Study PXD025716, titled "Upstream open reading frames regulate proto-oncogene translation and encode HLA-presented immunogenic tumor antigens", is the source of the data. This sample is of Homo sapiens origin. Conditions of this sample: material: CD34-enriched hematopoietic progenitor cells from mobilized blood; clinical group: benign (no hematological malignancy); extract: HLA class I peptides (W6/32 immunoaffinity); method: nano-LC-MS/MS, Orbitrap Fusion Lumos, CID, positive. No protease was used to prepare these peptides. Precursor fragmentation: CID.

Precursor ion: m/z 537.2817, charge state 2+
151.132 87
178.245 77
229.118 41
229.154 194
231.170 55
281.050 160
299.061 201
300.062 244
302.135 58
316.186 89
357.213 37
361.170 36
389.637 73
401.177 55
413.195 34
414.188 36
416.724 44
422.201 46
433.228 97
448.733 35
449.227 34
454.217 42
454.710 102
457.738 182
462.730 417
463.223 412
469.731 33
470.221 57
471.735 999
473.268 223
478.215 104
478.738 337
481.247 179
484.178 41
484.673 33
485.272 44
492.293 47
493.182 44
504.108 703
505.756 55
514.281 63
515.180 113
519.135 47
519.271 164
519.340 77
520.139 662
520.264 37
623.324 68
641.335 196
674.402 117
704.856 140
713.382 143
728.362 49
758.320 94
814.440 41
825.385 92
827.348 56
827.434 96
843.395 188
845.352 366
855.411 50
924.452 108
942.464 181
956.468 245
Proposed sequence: ERNLQSDVL, probability 0.99
PTMs: none | Monoisotopic mass: 1072.5513 Da | Explained intensity: 33% | Cleavages seen: 4 of 8 | Protein: ATP-dependent DNA/RNA helicase DHX36 (DHX36, Q9H2U1) | Protein's organism: Homo sapiens | Neutral mass: 1072.549 Da | Stretches of unproven order: E1-Q5
What each peak is:
231.170 → y2
302.135 → SDV internal
413.195 → b7-H2O(2+)
422.201 → b7(2+)
433.228 → y4
462.730 → b8-H2O(2+)
463.223 → b8-NH3(2+)
471.735 → b8(2+)
623.324 → b5-H2O
641.335 → b5
728.362 → b6
825.385 → b7-H2O
843.395 → b7
924.452 → b8-H2O
942.464 → b8
Another precursor seems to contribute: KLDQDLNEV, 2+, precursor 537.27. Ions: b3 357.213, y3 361.170, b4 485.272, b6 713.382, b8 956.468